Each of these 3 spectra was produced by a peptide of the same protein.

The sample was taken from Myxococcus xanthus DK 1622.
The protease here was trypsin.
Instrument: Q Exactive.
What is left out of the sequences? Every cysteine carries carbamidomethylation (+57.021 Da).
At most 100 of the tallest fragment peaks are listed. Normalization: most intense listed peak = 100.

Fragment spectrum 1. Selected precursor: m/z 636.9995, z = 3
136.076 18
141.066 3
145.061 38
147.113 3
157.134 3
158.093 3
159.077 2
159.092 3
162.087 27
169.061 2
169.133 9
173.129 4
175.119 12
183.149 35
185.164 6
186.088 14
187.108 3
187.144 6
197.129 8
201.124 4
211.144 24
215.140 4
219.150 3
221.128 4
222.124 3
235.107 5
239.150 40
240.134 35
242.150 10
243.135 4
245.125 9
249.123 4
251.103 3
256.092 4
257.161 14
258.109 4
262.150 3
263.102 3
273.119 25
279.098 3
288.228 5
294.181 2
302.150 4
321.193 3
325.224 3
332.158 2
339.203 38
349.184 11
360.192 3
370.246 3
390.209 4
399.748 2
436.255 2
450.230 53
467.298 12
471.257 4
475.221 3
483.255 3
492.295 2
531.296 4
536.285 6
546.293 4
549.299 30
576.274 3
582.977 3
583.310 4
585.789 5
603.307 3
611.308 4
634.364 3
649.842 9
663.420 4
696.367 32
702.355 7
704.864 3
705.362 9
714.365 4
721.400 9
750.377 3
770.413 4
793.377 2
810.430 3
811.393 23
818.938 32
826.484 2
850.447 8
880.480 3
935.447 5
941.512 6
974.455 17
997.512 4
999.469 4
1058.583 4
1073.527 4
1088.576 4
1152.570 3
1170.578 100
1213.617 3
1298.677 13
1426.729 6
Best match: SGQPIQKPVYDFVTSSR
Est. probability: 0.99
Lower-ranked matches: n/a
Marked peaks:
imm Y 136.076
b2 145.061
y1-NH3 158.093
internal PV-CO 169.133
internal VT-CO 173.129
y1 175.119
internal PI-CO 183.149
internal GQ 186.088
internal PV 197.129
internal VT 201.124
internal PI 211.144
internal DF-CO 235.107
internal IQ 242.150
a3 245.125
internal YD-CO 251.103
b3-NH3 256.092
internal QK 257.161
y2 262.150
internal DF 263.102
b3 273.119
internal YD 279.098
internal KPV 325.224
y3-NH3 332.158
internal QPI 339.203
y3 349.184
internal PVY 360.192
internal IQK 370.246
y4 450.230
internal PIQK 467.298
internal PVYD 475.221
b5 483.255
y14+++ 546.293
y5 549.299
y10++ 585.789
b6 611.308
y11++ 649.842
internal PIQKPV 663.420
y6 696.367
y12-H2O++ 704.864
y12-NH3++ 705.362
b7-H2O 721.400
y13++ 770.413
y7-H2O 793.377
y14-NH3++ 810.430
y7 811.393
y14++ 818.938
y8 974.455
y9 1073.527
y10-H2O 1152.570
y10 1170.578
b11 1213.617
y11 1298.677
y12 1426.729

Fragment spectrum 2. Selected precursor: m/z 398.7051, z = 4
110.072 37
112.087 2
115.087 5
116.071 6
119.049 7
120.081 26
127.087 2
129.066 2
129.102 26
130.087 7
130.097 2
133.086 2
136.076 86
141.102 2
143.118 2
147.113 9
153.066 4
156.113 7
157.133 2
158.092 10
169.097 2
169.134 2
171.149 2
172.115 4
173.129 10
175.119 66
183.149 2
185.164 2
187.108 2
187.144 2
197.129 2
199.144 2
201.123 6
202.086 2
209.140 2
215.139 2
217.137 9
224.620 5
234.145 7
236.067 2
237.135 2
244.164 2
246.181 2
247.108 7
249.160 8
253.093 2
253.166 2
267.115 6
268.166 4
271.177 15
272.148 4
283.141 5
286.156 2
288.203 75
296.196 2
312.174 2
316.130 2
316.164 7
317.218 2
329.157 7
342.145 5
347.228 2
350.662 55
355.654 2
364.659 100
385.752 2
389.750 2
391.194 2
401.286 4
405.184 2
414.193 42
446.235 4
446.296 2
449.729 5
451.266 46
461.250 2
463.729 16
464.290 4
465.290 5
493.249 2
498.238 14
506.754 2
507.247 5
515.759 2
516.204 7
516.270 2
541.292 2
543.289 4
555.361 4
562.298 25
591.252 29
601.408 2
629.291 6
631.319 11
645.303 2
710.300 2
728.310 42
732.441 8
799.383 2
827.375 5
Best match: GRDFDHVVSQYLR
Est. probability: 0.99
Lower-ranked matches: n/a
Marked peaks:
imm H 110.072
imm R-NH3 112.087
imm F 120.081
imm Y 136.076
y1-NH3 158.092
internal VS-H2O 169.097
internal VV-CO 171.149
y1 175.119
internal VS 187.108
internal VV 199.144
internal HV-CO 209.140
internal HV 237.135
internal DH 253.093
y2-NH3 271.177
y2 288.203
b3 329.157
b6-H2O++ 355.654
b6++ 364.659
b7-H2O++ 405.184
b7++ 414.193
y3 451.266
b8++ 463.729
b9-H2O++ 498.238
b9++ 507.247
y4-NH3 562.298
b5 591.252
b6-H2O 710.300
b6 728.310
a7 799.383
b7 827.375

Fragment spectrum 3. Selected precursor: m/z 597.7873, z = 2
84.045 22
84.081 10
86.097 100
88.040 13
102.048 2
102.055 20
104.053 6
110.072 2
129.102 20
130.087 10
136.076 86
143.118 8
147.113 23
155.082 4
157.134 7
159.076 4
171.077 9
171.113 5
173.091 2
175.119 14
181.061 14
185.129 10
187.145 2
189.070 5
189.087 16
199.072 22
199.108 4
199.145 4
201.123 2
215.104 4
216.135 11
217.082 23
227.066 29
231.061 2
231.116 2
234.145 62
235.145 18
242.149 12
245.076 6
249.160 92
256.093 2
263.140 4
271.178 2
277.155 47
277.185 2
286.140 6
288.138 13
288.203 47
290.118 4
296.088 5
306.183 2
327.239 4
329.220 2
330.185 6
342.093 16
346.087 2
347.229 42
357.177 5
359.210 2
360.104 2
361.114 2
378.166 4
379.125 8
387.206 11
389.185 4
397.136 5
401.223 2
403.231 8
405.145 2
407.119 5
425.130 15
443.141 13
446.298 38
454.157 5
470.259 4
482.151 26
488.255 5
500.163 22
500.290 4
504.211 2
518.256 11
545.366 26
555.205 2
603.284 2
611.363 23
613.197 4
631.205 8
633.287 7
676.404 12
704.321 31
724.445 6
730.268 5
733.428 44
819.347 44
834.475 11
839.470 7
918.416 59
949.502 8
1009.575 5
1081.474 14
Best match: IYVDADDDLR
Est. probability: 0.99
Lower-ranked matches: n/a
Marked peaks:
imm L/I 86.097
imm D 88.040
imm Y 136.076
y1 175.119
a2 249.160
y2-NH3 271.178
b2 277.155
internal VDA 286.140
y2 288.203
internal DDD 346.087
internal YVD 378.166
y3 403.231
y4 518.256
y5 633.287
y6 704.321
y7 819.347
y8 918.416
y9 1081.474
Looks chimeric with: IAGIDLPPNKR [z=2] - b2 185.129, b3 242.149, b5 470.259, y5 611.363, y6 724.445, y7 839.470, y9 1009.575

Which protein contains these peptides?
Uridine kinase (udk, Q1D4T9).

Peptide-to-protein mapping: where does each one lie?
SGQPIQKPVYDFVTSSR (78-94), IYVDADDDLR (128-137), GRDFDHVVSQYLR (150-162).

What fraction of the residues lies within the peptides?
Sequence coverage: 40/211 residues, 19%.